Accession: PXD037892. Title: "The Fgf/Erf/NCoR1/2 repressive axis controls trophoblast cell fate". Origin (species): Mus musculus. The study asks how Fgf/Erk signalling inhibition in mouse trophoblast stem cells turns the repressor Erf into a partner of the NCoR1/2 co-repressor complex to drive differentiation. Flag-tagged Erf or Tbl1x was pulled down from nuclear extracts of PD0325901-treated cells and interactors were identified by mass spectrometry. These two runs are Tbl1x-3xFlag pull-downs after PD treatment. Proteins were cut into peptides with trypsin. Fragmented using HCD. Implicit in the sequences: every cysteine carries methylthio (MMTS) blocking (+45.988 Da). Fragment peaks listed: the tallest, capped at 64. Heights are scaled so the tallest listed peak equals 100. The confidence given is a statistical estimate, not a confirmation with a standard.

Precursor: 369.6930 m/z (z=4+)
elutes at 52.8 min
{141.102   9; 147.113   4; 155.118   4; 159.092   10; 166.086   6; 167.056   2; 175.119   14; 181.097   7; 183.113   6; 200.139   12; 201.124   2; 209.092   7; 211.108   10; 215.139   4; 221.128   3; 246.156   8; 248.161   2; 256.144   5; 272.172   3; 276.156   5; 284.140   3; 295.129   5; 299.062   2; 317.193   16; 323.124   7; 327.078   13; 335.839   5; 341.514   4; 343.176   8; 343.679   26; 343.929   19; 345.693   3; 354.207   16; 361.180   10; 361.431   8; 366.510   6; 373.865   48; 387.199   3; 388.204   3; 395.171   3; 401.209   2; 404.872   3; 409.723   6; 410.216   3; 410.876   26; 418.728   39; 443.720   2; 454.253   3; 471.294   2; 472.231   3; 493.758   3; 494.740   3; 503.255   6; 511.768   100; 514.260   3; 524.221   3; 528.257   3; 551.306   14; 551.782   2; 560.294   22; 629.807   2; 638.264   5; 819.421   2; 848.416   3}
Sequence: NLEPWERPHAAR (confidence 99%)
Molecular formula: C65H98N22O18 | Monoisotopic mass: 1474.7429 Da | Mass error: -0.0 ppm | Intensity explained: 64% | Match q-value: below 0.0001 | From protein: Ankyrin repeat domain-containing protein 11 (Ankrd11, E9Q4F7) | Position in protein: 989-1000 | Species: Mus musculus | Observed mass: 1474.743 Da
Peak annotations:
* 159.092 = immonium W
* 175.119 = y1
* 200.139 = a2
* 211.108 = b2-17
* 246.156 = y2
* 256.144 = internal-PW-28
* 276.156 = y5^2
* 284.140 = internal-PW
* 317.193 = y3
* 341.514 = y8^3
* 345.693 = y6-17^2
* 354.207 = y6^2
* 373.865 = y9^3
* 409.723 = y7-18^2
* 410.216 = y7-17^2
* 410.876 = b10^3
* 418.728 = y7^2
* 454.253 = y4
* 472.231 = internal-WER
* 503.255 = y8-17^2
* 511.768 = y8^2
* 551.306 = y5
* 551.782 = y9-17^2
* 560.294 = y9^2
* 819.421 = y7-17